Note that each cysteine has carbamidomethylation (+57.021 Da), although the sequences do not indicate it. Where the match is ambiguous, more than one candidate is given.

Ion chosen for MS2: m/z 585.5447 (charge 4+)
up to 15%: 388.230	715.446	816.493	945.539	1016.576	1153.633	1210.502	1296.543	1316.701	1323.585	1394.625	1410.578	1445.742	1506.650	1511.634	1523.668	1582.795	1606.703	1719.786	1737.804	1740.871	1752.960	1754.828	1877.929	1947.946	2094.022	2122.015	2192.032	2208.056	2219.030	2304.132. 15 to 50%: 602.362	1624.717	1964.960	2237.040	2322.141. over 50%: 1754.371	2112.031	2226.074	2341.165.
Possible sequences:
1. LNFSHGTHEYHAETIK[+86.0368]NVR - good
Modifications: hydroxyisobutyrylation on K16
Elemental formula: C103H155N31O32
Calculated monoisotopic mass: 2338.1454 Da
Precursor error: +1.8 ppm
Matched intensity: 56%
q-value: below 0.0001
Measured neutral mass: 2338.150 Da
Order not fixed by the main ion series: G6-T7, N17-R19
Identified fragments:
y3	388.230
y4	602.362
y5	715.446
y6	816.493
y7	945.539
y8	1016.576
y9	1153.633
y10	1316.701
b11	1323.585
b12	1394.625
y11	1445.742
b13-NH3	1506.650
b13	1523.668
y12	1582.795
b14-H2O	1606.703
b14	1624.717
b15-H2O	1719.786
b15	1737.804
y14	1740.871
y15	1877.929
y16-NH3	1947.946
y16	1964.960
y17-H2O	2094.022
y17	2112.031
y18-H2O	2208.056
y18	2226.074

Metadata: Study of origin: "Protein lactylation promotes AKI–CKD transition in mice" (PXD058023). Organism of origin: Mus musculus. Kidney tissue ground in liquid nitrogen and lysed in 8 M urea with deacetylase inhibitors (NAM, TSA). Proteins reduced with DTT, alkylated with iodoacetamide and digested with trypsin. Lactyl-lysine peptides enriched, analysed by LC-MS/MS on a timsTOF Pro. The sample: material: kidney. The proteins underwent trypsin digestion. Acquisition was done on timsTOF Pro. Where isotope peaks gave a fragment's charge, it was converted to its singly charged m/z.